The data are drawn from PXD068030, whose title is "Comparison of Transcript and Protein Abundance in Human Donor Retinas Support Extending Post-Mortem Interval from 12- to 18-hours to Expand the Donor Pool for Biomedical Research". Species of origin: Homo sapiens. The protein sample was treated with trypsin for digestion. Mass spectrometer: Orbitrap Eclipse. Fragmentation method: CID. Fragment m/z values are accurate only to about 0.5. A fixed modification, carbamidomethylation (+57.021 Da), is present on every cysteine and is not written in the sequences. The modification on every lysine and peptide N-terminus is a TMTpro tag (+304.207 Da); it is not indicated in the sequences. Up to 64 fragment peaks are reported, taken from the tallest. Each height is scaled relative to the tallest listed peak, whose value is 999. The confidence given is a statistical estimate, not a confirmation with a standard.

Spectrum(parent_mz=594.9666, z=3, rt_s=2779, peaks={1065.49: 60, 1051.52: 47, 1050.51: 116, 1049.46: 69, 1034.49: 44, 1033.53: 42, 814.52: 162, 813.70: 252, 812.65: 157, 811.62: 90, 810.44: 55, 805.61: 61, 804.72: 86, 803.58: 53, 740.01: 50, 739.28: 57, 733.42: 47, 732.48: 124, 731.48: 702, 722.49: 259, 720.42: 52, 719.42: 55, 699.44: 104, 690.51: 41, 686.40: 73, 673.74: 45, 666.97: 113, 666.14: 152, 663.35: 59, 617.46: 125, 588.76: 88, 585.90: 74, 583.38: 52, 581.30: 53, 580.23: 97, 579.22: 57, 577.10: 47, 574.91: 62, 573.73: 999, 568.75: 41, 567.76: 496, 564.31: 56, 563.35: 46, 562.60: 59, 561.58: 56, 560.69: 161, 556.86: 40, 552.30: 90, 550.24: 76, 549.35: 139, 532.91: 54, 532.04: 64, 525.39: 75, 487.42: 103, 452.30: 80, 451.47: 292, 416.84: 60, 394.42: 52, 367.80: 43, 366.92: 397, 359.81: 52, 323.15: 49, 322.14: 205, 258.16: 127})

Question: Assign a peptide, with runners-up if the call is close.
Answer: IMHTDAM[+15.9949]IIDM[+15.9949]R, 99%

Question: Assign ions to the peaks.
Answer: y2 (322.14) | b6^2+ (487.42) | b2 or y9^2+ (549.35) | b7^2+ (560.69) | b8^2+ (617.46) | y5 (663.35) | b3 (686.40) | b10-H2O^2+ (722.49) | b10^2+ (731.48) | b11^2+ (804.72) | y6 (810.44)

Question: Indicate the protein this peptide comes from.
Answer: Retinol-binding protein 3 (RBP3, P10745), residues 1071 to 1082.

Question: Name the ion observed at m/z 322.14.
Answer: m/z: 322.14 | Ion: y2 | Description: the last 2 residues (MR), charge 1+

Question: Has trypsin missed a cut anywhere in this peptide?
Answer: It has none.